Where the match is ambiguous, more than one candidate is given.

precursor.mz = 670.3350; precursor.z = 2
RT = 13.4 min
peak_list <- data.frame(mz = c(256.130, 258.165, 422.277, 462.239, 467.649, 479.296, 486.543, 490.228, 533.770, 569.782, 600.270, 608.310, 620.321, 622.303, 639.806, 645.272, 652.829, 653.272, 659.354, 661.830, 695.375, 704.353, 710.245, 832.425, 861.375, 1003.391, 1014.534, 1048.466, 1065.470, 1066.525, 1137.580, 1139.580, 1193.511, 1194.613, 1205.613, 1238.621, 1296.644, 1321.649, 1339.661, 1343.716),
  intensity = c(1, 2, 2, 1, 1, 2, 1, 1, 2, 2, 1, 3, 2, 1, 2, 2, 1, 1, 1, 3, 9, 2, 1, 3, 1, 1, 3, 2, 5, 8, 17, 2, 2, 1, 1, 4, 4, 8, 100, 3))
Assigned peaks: y3 at 422.277, y4 at 479.296, y6 at 695.375, y7 at 832.425, y9 at 1066.525, y9++ at 533.770, y10 at 1137.580, y11 at 1238.621, b8 at 861.375, b10 at 1065.470, b3-H2O at 256.130, b5-H2O at 490.228, precursor-NH3++ at 661.830, precursor at 1339.661, int EGFK at 462.239
Likeliest peptide: TTASFHSEGFKK [confident, 99%]
Modified residues: none; Mass error: -1.0 ppm; Explained intensity: 76%; Order not fixed by the main ion series: S4-F5, S7-E8

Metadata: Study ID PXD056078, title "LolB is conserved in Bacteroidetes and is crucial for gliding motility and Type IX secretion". The specimen is from Flavobacterium johnsoniae. Enzymatic digestion was performed using trypsin. MS instrument: timsTOF Pro.